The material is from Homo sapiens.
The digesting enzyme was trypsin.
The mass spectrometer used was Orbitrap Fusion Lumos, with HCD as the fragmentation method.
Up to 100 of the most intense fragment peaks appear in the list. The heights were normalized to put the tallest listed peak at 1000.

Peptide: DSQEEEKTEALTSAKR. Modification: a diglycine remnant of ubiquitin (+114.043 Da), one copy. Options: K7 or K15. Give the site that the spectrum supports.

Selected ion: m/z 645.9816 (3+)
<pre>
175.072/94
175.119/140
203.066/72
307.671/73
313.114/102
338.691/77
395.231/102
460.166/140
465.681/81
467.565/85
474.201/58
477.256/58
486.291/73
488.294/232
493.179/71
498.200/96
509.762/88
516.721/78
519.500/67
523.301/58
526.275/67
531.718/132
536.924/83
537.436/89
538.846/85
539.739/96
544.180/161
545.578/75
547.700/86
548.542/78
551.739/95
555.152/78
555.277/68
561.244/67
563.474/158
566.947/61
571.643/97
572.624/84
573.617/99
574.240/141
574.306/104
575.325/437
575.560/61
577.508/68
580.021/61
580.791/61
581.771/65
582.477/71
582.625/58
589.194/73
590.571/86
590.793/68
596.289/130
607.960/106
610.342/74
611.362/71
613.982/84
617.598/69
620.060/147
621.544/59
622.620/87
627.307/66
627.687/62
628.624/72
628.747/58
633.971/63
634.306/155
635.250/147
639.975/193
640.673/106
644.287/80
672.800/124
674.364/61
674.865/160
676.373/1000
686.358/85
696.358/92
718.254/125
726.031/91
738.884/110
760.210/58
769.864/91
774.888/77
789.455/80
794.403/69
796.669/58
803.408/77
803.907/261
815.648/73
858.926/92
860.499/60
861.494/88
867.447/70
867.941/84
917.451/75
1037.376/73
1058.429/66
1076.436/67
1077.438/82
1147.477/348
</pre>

Looking at y4 at 575.325, y5 at 676.373 and b10 at 1147.477, the match is with K15, not with K7. Assigned site K15: DSQEEEKTEALTSAK[+114.0429]R.

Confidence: 99%
Peak assignments:
676.373 y5
575.325 y4
1147.477 b10
488.294 y3
639.975 precursor-H2O+++
574.240 b10++
460.166 b4
175.119 y1
718.254 b6
672.800 b12-NH3++
738.884 y12++
395.231 y6++
313.114 b3-H2O
175.072 a2
858.926 y14-NH3++
1077.438 b9 iso1
789.455 y6
338.691 y5++
803.408 y13++
203.066 b2
794.403 y13-H2O++
1076.436 b9
1058.429 b9-H2O
674.364 y11++
860.499 y7
474.201 b8++